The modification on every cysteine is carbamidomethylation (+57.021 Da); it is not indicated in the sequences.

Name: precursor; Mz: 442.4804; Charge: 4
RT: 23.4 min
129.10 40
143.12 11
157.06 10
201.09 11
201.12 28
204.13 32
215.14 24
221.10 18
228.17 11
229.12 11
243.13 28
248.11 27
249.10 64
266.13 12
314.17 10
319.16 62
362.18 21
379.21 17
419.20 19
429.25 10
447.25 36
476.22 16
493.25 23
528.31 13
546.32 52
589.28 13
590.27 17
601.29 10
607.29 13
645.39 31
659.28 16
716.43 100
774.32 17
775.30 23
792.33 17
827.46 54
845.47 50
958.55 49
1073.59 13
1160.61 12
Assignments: y2 (204.13); y3 (319.16); y4 (447.25); y5 (546.32); y6 (645.39); y7 (716.43); y8 (845.47); y9 (958.55); y10 (1073.59); y11 (1160.61); b2 (266.13); b3 (379.21); b5 (493.25); b6 (607.29); y1-18 (129.10); y8-18 (827.46); b2-18 (248.11); b2-17 (249.10); b3-17 (362.18); b4-17 (419.20); b5-17 (476.22); b6-18 (589.28); b6-17 (590.27); b8-17 (792.33); internal EA (201.09); internal DL-28 (201.12); internal LE-28 (215.14); internal VK (228.17); internal DL (229.12); internal LE (243.13); internal LEA (314.17)
Likeliest peptide: QHIGGNSDLEAVVKN[Deamidated]GK
P(correct): 99%
Elemental formula: C74H123N23O27
Share of listed intensity explained: 88%
Cleavages seen: 13 of 16
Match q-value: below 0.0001
Source protein: Glutaredoxin domain-containing protein (SMACR_03922, A0A8S9A1F4)
Location: 165-181
Protein's organism: Sordaria macrospora
Observed mass: 1765.892 Da
Stretches of unproven order: Q1-H2, G16-K17

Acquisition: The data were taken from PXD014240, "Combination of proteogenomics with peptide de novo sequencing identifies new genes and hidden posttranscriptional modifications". Taxon: Sordaria macrospora. Sample details: strain: R19027 (wild type); genotype: wild type; genome: PRJNA391581; material: mycelium; time: 7 days; medium: BMM liquid medium; method: trypsin digestion, pH 8. Enzymatic digestion was performed using trypsin.